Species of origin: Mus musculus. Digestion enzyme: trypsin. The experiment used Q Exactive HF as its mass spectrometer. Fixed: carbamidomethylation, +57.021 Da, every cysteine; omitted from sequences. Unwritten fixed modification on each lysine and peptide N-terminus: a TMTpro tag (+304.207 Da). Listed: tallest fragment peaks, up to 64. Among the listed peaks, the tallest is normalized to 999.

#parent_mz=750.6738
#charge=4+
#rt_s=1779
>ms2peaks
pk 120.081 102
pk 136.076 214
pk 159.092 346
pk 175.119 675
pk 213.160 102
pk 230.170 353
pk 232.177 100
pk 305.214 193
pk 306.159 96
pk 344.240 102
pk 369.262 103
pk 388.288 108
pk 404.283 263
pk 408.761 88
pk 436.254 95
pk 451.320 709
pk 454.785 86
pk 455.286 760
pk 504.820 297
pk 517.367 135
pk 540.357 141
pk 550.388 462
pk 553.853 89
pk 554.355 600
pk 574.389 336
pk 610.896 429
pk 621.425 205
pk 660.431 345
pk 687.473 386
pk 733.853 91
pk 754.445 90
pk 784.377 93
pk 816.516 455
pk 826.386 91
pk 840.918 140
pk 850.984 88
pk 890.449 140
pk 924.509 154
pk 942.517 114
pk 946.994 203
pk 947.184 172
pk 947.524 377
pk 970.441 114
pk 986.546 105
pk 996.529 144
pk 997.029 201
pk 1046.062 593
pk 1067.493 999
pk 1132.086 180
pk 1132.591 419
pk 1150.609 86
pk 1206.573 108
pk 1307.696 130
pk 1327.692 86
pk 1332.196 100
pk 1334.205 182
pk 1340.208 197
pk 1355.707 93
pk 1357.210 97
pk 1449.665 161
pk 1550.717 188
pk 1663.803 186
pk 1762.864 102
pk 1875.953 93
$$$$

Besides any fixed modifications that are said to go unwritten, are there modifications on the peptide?
No, there is none to report.

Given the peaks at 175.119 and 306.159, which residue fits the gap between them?
A residue mass of 131.040, that of methionine (M), matches the observed gap of 131.040.

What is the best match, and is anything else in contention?
KGDVVIVLTGWRPGSGFTNTMR (prob. 99%)

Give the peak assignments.
175.119 -> y_1; 306.159 -> y_2; 826.386 -> y_7; 970.441 -> y_9; 1067.493 -> y_10; 733.853 -> y_13^2; 784.377 -> y_14^2; 840.918 -> y_15^2; 890.449 -> y_16^2; 946.994 -> y_17^2; 996.529 -> y_18^2; 1046.062 -> y_19^2; 1132.086 -> y_21^2; 369.262 -> b_1^2; 455.286 -> b_3^2; 504.820 -> b_4^2; 554.355 -> b_5^2; 610.896 -> b_6^2; 660.431 -> b_7^2; 942.517 -> b_21^3; 1206.573 -> y_11-NH3; 1449.665 -> y_13-NH3; 1550.717 -> y_14-NH3; 1663.803 -> y_15-NH3; 1762.864 -> y_16-NH3; 1875.953 -> y_17-NH3; 213.160 -> internal VI; 120.081 -> immonium F; 159.092 -> immonium W; 305.214 -> cleaved tag; 997.029 -> y_18^2+i; 1132.591 -> y_21^2+i

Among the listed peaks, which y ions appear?
y1, y2, y7, y9, y10, y13, y14, y15, y16, y17, y18, y19 and y21.

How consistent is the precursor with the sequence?
The calculated m/z is 750.6741, so the error is -0.4 ppm.